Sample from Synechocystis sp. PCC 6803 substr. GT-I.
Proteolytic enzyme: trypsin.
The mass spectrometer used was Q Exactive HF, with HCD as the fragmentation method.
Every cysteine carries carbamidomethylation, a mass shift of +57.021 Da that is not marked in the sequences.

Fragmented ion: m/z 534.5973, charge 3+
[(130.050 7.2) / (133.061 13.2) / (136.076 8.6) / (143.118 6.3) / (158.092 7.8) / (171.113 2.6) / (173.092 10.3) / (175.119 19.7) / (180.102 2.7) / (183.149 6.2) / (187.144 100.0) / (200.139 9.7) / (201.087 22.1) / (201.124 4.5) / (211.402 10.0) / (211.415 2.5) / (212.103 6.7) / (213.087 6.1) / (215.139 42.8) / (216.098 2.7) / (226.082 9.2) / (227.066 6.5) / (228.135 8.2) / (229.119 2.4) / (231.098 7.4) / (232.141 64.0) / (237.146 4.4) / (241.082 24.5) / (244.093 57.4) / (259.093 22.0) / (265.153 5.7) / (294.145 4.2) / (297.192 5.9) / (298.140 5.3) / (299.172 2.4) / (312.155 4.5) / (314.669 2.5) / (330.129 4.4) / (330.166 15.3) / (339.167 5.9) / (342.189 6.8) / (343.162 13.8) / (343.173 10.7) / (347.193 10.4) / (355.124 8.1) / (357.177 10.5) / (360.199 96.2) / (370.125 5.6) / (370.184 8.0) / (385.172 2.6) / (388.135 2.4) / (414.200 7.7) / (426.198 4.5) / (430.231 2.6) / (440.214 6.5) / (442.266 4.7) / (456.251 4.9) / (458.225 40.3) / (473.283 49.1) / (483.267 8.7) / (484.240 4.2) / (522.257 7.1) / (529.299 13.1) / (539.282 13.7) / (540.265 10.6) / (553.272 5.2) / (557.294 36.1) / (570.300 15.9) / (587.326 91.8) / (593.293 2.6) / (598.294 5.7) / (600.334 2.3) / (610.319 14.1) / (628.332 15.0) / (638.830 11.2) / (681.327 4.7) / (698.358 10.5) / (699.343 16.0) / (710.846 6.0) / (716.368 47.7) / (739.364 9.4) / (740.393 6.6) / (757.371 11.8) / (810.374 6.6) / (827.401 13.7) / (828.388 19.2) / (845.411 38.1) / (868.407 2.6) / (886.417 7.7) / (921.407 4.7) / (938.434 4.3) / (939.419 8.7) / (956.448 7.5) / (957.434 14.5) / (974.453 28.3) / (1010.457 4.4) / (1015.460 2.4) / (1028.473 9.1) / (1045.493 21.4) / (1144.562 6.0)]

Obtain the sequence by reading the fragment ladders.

The neutral mass of the precursor (m/z 534.5973, 3+) is 1600.770 Da.

The y ladder begins at 19.018 (water plus a proton) and is read from the C-terminus:
y1 175.119: +156.101 = R
y2 232.141: +57.022 = G
y3 360.199: +128.058 = Q
y4 473.283: +113.084 = L/I
y5 587.326: +114.043 = N
y6 716.368: +129.042 = E
y7 845.411: +129.043 = E
y8 974.453: +129.042 = E
y9 1045.493: +71.040 = A
y10 1144.562: +99.069 = V
Intact peptide (MH+) less the final y ion: 457.22 = a gap (residues unknown)

b ions: N-terminus first, starting mass one proton (1.007):
b2 215.139: +214.132 = a gap that may be L/I + T (this step gives no order)
b3 330.166: +115.027 = D
b4 458.225: +128.059 = Q
b5 557.294: +99.069 = V
b6 628.332: +71.038 = A
b7 757.371: +129.039 = E
b8 886.417: +129.046 = E
b9 1015.460: +129.043 = E

Partial sequence: <gap 214.132>DQVAEEENLQGR. Mass does not tell L from I, so L stands for either.

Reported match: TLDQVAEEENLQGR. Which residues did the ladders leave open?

214.132 = TL (calculated 214.132)
Total: 1600.769 Da calculated, 1600.770 Da from the precursor.

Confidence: confident
Peak labels: 143.118: int VA-CO; 158.092: y1-NH3; 171.113: int VA; 173.092: int AE-CO; 175.119: y1; 187.144: a2; 200.139: int QV-CO; 201.087: int AE; 201.124: int LD-CO; 215.139: b2; 216.098: int DQ-CO; 228.135: int QV; 229.119: int LD; 231.098: int EE-CO; 232.141: y2; 237.146: y4++; 241.082: int EE-H2O; 244.093: int DQ; 259.093: int EE; 299.172: int QVA; 312.155: b3-H2O; 330.129: int AEE; 330.166: b3; 342.189: y3-H2O; 343.162: int DQV; 343.173: y3-NH3; 357.177: int LDQ; 360.199: y3; 370.125: int EEE-H2O; 388.135: int EEE; 414.200: y7-H2O++; 430.231: a4; 440.214: b4-H2O; 458.225: b4; 473.283: y4; 529.299: a5; 539.282: b5-H2O; 540.265: b5-NH3; 557.294: b5; 570.300: y5-NH3; 587.326: y5; 600.334: a6; 610.319: b6-H2O; 628.332: b6; 698.358: y6-H2O; 699.343: y6-NH3; 716.368: y6; 739.364: b7-H2O; 757.371: b7; 827.401: y7-H2O; 828.388: y7-NH3; 845.411: y7; 868.407: b8-H2O; 886.417: b8; 956.448: y8-H2O; 957.434: y8-NH3; 974.453: y8; 1015.460: b9; 1028.473: y9-NH3; 1045.493: y9; 1144.562: y10